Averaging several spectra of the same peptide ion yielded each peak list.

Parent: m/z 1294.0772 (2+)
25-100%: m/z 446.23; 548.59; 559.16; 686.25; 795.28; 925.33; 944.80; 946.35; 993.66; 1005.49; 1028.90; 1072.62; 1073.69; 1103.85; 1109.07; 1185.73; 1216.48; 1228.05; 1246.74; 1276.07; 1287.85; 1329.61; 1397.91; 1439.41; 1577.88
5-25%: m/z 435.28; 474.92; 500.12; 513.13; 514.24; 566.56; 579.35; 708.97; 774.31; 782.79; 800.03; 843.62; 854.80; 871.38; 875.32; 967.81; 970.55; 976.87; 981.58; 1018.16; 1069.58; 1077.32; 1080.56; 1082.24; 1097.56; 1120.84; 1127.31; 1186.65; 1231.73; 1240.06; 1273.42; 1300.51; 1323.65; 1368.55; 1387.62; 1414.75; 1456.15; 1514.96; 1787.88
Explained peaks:
  435.28 y3
  579.35 y5
  1072.62 y9
  1185.73 y10
  446.23 b4
  559.16 b5
  1097.56 b9-H2O
  1073.69 y9 iso1
  1186.65 y10 iso1
Proposed peptide: DQSDIYN(deam)YDSSLLQSDYSGLFR - probable, 90%
Molecular formula: C113H163N27O43; Calculated mass: 2586.1398 Da; Species: Escherichia coli; Residues the ladder does not order: D1-D4, Y6-L12, Q14-Y17, S18-G19, L20-R22

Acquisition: The sample under study is from Escherichia coli. Fragmentation type: HCD. Fragments were measured at unit resolution, so match them within 0.5 m/z.